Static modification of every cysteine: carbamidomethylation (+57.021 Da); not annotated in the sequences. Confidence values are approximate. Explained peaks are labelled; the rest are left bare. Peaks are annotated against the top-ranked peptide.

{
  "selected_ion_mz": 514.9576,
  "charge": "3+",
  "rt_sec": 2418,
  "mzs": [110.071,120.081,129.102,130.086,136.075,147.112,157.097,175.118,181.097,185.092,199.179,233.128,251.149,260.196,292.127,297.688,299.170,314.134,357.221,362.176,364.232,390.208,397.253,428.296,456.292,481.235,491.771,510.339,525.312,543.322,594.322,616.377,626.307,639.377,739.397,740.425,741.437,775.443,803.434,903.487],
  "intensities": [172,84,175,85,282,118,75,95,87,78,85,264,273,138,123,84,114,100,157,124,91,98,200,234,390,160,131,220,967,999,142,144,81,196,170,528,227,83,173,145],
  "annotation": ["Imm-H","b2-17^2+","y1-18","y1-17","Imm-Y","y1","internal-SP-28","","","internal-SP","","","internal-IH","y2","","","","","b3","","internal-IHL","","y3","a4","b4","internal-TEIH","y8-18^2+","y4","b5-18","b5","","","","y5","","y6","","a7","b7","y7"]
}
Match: RVTVSPYTEIHLK, firm
Mods: none | Molecular formula: C70H115N19O20 | Monoisotopic mass: 1541.8566 Da | Explained intensity: 76% | Cleavages seen: 10 of 12 | Organism: Homo sapiens | Measured neutral mass: 1541.851 Da

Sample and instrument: Source species: Homo sapiens. For these spectra the fragmentation method was HCD.